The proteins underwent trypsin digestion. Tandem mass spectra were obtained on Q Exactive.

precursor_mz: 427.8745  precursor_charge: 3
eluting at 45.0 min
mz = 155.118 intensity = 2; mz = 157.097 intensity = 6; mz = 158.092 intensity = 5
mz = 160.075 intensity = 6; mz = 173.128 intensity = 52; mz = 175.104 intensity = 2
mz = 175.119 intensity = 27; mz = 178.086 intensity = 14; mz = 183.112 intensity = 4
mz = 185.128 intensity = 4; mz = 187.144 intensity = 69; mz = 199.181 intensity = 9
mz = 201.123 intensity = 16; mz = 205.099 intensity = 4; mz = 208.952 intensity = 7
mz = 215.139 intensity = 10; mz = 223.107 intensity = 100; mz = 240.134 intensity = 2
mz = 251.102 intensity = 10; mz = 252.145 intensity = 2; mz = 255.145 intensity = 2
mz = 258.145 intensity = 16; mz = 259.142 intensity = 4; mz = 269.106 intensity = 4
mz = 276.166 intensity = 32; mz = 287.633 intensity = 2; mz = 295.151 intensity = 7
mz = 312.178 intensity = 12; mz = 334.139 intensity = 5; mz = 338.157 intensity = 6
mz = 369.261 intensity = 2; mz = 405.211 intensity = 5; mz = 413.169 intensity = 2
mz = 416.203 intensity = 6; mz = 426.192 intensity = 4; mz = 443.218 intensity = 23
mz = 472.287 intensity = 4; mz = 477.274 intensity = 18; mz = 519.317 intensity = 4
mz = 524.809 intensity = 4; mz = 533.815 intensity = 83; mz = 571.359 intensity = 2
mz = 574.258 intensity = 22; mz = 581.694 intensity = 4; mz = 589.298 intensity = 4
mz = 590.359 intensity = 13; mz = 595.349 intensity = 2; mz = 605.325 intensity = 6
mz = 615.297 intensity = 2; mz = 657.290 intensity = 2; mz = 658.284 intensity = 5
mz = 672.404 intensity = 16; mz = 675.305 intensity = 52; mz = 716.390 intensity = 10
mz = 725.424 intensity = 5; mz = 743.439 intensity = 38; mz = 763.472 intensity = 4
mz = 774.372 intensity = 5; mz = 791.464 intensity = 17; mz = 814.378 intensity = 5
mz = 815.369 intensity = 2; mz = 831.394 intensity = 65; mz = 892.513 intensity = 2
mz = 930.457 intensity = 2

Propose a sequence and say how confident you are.
1. SYTVGVTMMHR (0.99)

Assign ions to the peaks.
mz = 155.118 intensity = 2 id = ?; mz = 157.097 intensity = 6 id = int. VG; mz = 158.092 intensity = 5 id = y1-NH3
mz = 160.075 intensity = 6 id = ?; mz = 173.128 intensity = 52 id = int. TV-CO; mz = 175.104 intensity = 2 id = ?
mz = 175.119 intensity = 27 id = y1; mz = 178.086 intensity = 14 id = ?; mz = 183.112 intensity = 4 id = int. TV-H2O
mz = 185.128 intensity = 4 id = ?; mz = 187.144 intensity = 69 id = ?; mz = 199.181 intensity = 9 id = ?
mz = 201.123 intensity = 16 id = int. TV; mz = 205.099 intensity = 4 id = ?; mz = 208.952 intensity = 7 id = ?
mz = 215.139 intensity = 10 id = ?; mz = 223.107 intensity = 100 id = a2; mz = 240.134 intensity = 2 id = int. TVG-H2O
mz = 251.102 intensity = 10 id = b2; mz = 252.145 intensity = 2 id = ?; mz = 255.145 intensity = 2 id = ?
mz = 258.145 intensity = 16 id = int. TVG; mz = 259.142 intensity = 4 id = ?; mz = 269.106 intensity = 4 id = int. MH
mz = 276.166 intensity = 32 id = ?; mz = 287.633 intensity = 2 id = y4++; mz = 295.151 intensity = 7 id = y2-NH3
mz = 312.178 intensity = 12 id = y2; mz = 334.139 intensity = 5 id = b3-H2O; mz = 338.157 intensity = 6 id = y5++
mz = 369.261 intensity = 2 id = ?; mz = 405.211 intensity = 5 id = ?; mz = 413.169 intensity = 2 id = ?
mz = 416.203 intensity = 6 id = y7++; mz = 426.192 intensity = 4 id = y3-NH3; mz = 443.218 intensity = 23 id = y3
mz = 472.287 intensity = 4 id = ?; mz = 477.274 intensity = 18 id = ?; mz = 519.317 intensity = 4 id = ?
mz = 524.809 intensity = 4 id = ?; mz = 533.815 intensity = 83 id = ?; mz = 571.359 intensity = 2 id = ?
mz = 574.258 intensity = 22 id = y4; mz = 581.694 intensity = 4 id = ?; mz = 589.298 intensity = 4 id = b6-H2O
mz = 590.359 intensity = 13 id = ?; mz = 595.349 intensity = 2 id = ?; mz = 605.325 intensity = 6 id = ?
mz = 615.297 intensity = 2 id = ?; mz = 657.290 intensity = 2 id = y5-H2O; mz = 658.284 intensity = 5 id = y5-NH3
mz = 672.404 intensity = 16 id = ?; mz = 675.305 intensity = 52 id = y5; mz = 716.390 intensity = 10 id = ?
mz = 725.424 intensity = 5 id = ?; mz = 743.439 intensity = 38 id = ?; mz = 763.472 intensity = 4 id = ?
mz = 774.372 intensity = 5 id = y6; mz = 791.464 intensity = 17 id = ?; mz = 814.378 intensity = 5 id = ?
mz = 815.369 intensity = 2 id = ?; mz = 831.394 intensity = 65 id = y7; mz = 892.513 intensity = 2 id = ?
mz = 930.457 intensity = 2 id = y8